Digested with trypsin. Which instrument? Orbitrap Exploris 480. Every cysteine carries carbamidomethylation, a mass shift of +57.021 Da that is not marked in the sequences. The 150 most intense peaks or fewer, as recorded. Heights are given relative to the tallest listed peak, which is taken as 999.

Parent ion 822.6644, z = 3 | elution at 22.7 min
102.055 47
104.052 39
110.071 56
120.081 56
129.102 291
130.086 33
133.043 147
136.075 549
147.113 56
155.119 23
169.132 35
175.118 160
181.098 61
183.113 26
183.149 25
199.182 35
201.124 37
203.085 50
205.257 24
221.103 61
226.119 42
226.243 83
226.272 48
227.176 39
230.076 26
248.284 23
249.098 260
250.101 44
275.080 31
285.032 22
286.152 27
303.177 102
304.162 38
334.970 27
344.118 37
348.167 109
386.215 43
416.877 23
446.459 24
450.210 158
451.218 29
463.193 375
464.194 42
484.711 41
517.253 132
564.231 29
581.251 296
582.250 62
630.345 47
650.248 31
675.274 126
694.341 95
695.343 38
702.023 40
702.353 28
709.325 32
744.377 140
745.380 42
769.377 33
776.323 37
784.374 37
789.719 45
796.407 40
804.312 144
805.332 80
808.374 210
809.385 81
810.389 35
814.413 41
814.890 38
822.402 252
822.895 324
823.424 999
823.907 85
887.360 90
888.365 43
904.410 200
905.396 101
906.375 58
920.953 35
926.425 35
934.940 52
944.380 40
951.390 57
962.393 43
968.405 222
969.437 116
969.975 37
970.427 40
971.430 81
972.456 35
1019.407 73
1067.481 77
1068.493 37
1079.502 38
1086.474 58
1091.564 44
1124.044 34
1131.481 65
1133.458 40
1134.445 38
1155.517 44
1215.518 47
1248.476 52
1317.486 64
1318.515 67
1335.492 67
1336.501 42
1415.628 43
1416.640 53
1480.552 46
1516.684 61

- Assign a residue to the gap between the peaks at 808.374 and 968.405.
  Delta = 160.031; match: cysteine (C) with carbamidomethylation (residue mass 160.031).

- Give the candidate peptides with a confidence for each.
  (-17.03)-QHVDPDETGGNDSYCNLMM(+15.99)QR
Confidence: 0.95

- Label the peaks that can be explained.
  102.055 [Imm-E]; 104.052 [Imm-M]; 110.071 [Imm-H]; 133.043 [Imm-C(cam)]; 136.075 [Imm-Y]; 175.118 [y1]; 221.103 [a2]; 230.076 [internal ND]; 249.098 [b2]; 250.101 [b2 13C]; 275.080 [internal CN]; 286.152 [y2-NH3]; 303.177 [y2]; 344.118 [internal GGND]; 348.167 [b3]; 386.215 [y3-CH4SO]; 450.210 [y3]; 463.193 [b4]; 464.194 [b4 13C]; 484.711 [y7++]; 517.253 [y4-CH4SO]; 564.231 [y4-NH3]; 581.251 [y4]; 582.250 [y4 13C]; 675.274 [b6]; 694.341 [y5]; 695.343 [y5 13C]; 744.377 [y6-CH4SO]; 745.380 [y6-CH4SO 13C]; 776.323 [a7]; 804.312 [b7]; 808.374 [y6]; 887.360 [b8-H2O]; 888.365 [b8-H2O 13C]; 904.410 [y7-CH4SO]; 944.380 [b9-H2O]; 951.390 [y7-NH3]; 962.393 [b9]; 968.405 [y7]; 1019.407 [b10]; 1067.481 [y8-CH4SO]; 1068.493 [y8-CH4SO 13C]; 1131.481 [y8]; 1133.458 [b11]; 1248.476 [b12]; 1317.486 [b13-H2O]; 1335.492 [b13]; 1336.501 [b13 13C]; 1480.552 [b14-H2O]
Another precursor seems to contribute: KTSLEDFYLDEER (2+), giving 304.162 [y2]; 1086.474 [y8]; 1215.518 [y9]; 1415.628 [y11]; 1516.684 [y12]